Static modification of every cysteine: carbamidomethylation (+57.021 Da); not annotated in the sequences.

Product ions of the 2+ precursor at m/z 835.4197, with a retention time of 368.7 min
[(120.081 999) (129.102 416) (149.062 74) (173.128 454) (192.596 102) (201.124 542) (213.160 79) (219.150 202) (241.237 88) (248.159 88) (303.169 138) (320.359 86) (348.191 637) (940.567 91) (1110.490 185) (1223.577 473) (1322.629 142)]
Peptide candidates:
1) SLFVLDENFEDLTK 90%
Modifications: none | Formula: C76H116N16O26 | Theoretical neutral mass: 1668.8247 Da | Precursor error: +0.1 ppm
Identified fragments: F immonium (120.08), b3 (348.19), b2 (201.12), y10 (1223.58), a2 (173.13), y1-H2O (129.10), y9 (1110.49), y11 (1322.63), y2 (248.16), internal-VL (213.16)

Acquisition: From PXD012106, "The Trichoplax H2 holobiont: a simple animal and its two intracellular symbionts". Species of origin: Trichoplax sp. H2. Sample conditions: material: whole animals. For digestion, trypsin was used. Acquisition details: instrument Q Exactive, fragmentation HCD.